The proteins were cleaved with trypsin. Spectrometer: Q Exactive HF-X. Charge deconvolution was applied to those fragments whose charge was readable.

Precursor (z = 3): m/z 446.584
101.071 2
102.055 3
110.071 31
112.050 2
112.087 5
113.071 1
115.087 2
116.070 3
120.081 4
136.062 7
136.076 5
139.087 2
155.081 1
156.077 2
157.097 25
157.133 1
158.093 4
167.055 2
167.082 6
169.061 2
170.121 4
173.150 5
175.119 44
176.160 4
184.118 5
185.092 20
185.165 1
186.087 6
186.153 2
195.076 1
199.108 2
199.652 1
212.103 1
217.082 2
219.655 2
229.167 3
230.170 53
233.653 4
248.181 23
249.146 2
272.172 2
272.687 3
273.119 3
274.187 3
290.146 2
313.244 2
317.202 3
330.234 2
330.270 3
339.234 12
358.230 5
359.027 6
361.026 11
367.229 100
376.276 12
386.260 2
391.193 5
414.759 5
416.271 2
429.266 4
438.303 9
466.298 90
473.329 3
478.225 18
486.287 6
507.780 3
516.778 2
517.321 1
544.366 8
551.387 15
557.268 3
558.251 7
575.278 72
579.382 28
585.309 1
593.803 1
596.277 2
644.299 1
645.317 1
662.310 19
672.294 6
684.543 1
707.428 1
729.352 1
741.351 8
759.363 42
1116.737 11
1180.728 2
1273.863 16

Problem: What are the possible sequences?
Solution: [TMT6plex]-HVIPSPSTDR
Reliability: almost certain, 99%
Also possible: none in contention

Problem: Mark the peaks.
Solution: 110.07: imm H, 112.09: imm R-NH3, 157.10: int(PS-CO), 158.09: y1-NH3, 167.08: int(PS-H2O), 175.12: y1, 184.12: b1(2+), 185.09: int(PS), 217.08: int(TD), 230.17: whole tag, 233.65: b2(2+), 273.12: y2-NH3, 290.15: y2, 339.23: a1, 367.23: b1, 391.19: y3, 438.30: a2, 466.30: b2, 478.23: y4, 551.39: a3, 557.27: y5-H2O, 558.25: y5-NH3, 575.28: y5, 579.38: b3, 644.30: y6-H2O, 662.31: y6, 741.35: y7-H2O, 759.36: y7